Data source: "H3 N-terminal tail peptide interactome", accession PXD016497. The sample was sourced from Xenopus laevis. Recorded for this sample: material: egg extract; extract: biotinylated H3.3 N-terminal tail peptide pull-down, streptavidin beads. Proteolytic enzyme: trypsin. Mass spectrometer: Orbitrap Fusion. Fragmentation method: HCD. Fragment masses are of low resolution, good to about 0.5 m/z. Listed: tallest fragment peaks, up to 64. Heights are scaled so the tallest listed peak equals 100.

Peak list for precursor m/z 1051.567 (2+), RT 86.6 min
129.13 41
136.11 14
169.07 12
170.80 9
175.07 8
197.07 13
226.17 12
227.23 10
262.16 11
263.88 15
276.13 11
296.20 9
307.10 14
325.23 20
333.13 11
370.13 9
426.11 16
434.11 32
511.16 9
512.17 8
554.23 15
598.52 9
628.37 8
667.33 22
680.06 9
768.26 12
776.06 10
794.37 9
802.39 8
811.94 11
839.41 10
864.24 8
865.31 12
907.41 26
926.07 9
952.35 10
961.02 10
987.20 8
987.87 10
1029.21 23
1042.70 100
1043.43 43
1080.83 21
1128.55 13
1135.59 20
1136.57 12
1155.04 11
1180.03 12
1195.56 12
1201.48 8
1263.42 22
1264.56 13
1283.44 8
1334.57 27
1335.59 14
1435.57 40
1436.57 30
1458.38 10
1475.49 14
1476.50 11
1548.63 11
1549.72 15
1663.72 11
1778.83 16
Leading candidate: KPVNDITAQLDINFGSLTR [99%]
Modifications: none; Chemical formula: C92H152N26O30; Monoisotopic mass: 2101.1168 Da; Backbone bonds with an ion: 13 of 18; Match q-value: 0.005; Precursor neutral mass: 2101.119 Da; Order taken from the database: L10-D11, N13-L17
Interpreted peaks:
175.07	y1
276.13	y2
794.37	y7
907.41	y8
1135.59	y10
1263.42	y11
1334.57	y12
1435.57	y13
1548.63	y14
1663.72	y15
987.20	y18++
226.17	b2
325.23	b3
554.23	b5
667.33	b6
768.26	b7
839.41	b8
1195.56	b11
598.52	b11++
307.10	b3-H2O
1042.70	precursor-H2O++
1043.43	precursor-NH3++
1136.57	y10 isotope
1264.56	y11 isotope
1335.59	y12 isotope
1436.57	y13 isotope